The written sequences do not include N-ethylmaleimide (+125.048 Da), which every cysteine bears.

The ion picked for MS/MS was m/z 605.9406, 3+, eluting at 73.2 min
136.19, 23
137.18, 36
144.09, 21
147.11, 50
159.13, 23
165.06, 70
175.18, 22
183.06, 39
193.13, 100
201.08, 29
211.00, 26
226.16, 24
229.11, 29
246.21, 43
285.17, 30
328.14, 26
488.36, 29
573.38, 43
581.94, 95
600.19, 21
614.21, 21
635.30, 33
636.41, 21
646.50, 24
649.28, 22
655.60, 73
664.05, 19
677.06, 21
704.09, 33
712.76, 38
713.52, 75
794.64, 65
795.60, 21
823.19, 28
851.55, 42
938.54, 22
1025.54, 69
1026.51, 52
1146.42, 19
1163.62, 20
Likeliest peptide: [Acetyl]-EGYDFHSSSEFEIVK
ID confidence: 0.85
Modifications: acetylation on the N-terminus
Molecular formula: C82H114N18O29
Calculated monoisotopic mass: 1814.7999 Da
Mass error: +0.0 ppm
Matched intensity: 54%
Bond coverage: 12 of 14
Neutral mass: 1814.800 Da
Residues whose order the peaks leave open: S9-E10, E12-I13
Ions assigned: 581.94 y10++ | 655.60 y11++ | 1025.54 y9 | 794.64 y13++ | 1026.51 y9 iso1 | 147.11 y1 | 246.21 y2 | 851.55 y7 | 712.76 y12++ | 635.30 y5 | 201.08 a2 | 229.11 b2 | 488.36 y4 | 823.19 y14++ | 211.00 b2-H2O | 646.50 y11-H2O++ | 136.19 imm(Y) | 938.54 y8 | 144.09 a1 | 600.19 prec-H2O+++

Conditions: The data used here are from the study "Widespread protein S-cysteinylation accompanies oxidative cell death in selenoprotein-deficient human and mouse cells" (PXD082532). The study's record names Homo sapiens and Mus musculus. The protease here was trypsin. MS/MS on Orbitrap Fusion Lumos, fragmentation by HCD. MS2 resolution: low (0.5 m/z tolerance).